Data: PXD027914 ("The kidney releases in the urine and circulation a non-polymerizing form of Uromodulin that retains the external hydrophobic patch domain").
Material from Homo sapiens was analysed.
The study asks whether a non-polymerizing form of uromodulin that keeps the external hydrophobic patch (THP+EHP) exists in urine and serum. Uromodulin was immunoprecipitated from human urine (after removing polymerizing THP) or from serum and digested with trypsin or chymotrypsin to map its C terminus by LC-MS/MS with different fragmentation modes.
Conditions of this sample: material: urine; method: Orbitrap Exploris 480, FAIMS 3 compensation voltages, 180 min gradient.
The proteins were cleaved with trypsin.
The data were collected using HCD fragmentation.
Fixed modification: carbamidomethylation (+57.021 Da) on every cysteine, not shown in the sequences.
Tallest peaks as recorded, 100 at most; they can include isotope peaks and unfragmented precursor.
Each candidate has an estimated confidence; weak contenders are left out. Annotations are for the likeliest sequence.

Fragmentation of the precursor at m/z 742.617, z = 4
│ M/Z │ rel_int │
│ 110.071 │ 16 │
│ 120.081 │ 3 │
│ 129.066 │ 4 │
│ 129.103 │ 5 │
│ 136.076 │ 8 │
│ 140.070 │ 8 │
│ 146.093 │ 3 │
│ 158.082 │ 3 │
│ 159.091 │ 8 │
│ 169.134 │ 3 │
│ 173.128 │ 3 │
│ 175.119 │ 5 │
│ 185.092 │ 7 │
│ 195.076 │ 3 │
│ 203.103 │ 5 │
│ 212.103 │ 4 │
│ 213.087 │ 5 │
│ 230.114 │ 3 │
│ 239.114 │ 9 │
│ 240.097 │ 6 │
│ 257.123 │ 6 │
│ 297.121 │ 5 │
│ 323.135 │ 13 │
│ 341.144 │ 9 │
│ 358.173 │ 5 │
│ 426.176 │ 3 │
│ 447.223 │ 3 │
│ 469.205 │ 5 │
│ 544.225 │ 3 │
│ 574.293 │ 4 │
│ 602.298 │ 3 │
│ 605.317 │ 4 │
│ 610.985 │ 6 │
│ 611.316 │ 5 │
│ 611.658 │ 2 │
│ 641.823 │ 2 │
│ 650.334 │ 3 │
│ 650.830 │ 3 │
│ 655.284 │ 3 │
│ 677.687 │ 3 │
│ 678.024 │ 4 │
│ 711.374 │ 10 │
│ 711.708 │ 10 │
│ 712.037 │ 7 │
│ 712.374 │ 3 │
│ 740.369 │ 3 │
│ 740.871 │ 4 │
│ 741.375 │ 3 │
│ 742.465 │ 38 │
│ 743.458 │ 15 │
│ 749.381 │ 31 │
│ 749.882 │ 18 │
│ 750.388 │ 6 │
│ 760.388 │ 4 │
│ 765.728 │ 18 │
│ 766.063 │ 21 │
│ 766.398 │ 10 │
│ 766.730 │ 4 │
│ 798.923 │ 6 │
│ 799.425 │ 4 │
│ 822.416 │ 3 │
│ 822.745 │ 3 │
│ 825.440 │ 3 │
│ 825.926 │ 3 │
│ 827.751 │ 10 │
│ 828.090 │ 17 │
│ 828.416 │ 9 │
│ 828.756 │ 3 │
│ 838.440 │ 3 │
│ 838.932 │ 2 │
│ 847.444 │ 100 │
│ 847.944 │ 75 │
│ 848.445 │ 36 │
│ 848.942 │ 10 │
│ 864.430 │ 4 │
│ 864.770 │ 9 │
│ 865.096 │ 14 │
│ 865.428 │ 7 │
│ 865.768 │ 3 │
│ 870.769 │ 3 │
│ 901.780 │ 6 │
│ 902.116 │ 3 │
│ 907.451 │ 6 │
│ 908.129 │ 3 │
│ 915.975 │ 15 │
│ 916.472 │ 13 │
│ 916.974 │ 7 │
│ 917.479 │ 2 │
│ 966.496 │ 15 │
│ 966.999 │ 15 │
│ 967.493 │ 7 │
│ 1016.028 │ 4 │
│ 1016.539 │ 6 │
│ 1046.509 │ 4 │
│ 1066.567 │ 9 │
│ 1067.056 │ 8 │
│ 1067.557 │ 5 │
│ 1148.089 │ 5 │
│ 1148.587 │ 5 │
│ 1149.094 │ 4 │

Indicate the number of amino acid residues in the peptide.
It has 26 residues.

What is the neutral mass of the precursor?
It comes to 2966.439 Da, via (m/z − 1.00728) × 4.

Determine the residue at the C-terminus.
Arginine, symbol R.

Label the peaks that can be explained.
y1 +R at 175.12; y10 at 1046.51; y12++ +PR at 650.33; y14++ +PT at 749.38; y15++ +V at 798.92; y16++ +P at 847.44; y17++ +H at 915.98; y17+++ at 610.99; y18++ +T at 966.50; y19++ +V at 1016.03; y19+++ at 677.69; y20++ +T at 1066.57; y20+++ at 711.37; y21++ +Y at 1148.09; y21+++ at 765.73; y22+++ +W at 827.75; y12-NH3++ at 641.82; y14-H2O++ at 740.37; y14-NH3++ at 740.87; y16-H2O++ at 838.44; y17-NH3++ at 907.45; b2-H2O at 213.09; b3-H2O at 341.14; b4-H2O at 469.21; b5-H2O at 655.28; a2 at 203.10; internal GA at 129.07; internal TQ-H2O at 212.10; internal TQ at 230.11; internal TH at 239.11; internal QQ at 257.12; internal TQQ at 358.17; H immonium at 110.07; Y immonium at 136.08; W immonium at 159.09; y17+++ isotope at 611.32; y12++ isotope at 650.83; y19+++ isotope at 678.02; y20+++ isotope at 711.71; y20+++ 2nd isotope at 712.04; y20+++ 3rd isotope at 712.37; y14-NH3++ isotope at 741.38; y14++ isotope at 749.88; y14++ 2nd isotope at 750.39; y21+++ isotope at 766.06; y21+++ 2nd isotope at 766.40; y21+++ 3rd isotope at 766.73; y15++ isotope at 799.43; y22+++ isotope at 828.09; y16++ isotope at 847.94; y16++ 2nd isotope at 848.45; y16++ 3rd isotope at 848.94; y17++ isotope at 916.47; y17++ 2nd isotope at 916.97; y17++ 3rd isotope at 917.48; y18++ isotope at 967.00; y18++ 2nd isotope at 967.49; y21++ isotope at 1148.59; y21++ 2nd isotope at 1149.09

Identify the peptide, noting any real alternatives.
ETQQWYTVTHPVPTPRPGACITNSAR
Match confidence: secure
Also possible: none found

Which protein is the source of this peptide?
Semaphorin-4B (SEMA4B, Q9NPR2), residues 380 to 405.

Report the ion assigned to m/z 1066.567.
The peak at m/z 1066.567 belongs to y20++, i.e. the last 20 residues (TVTHPVPTPRPGACITNSAR), charge 2+.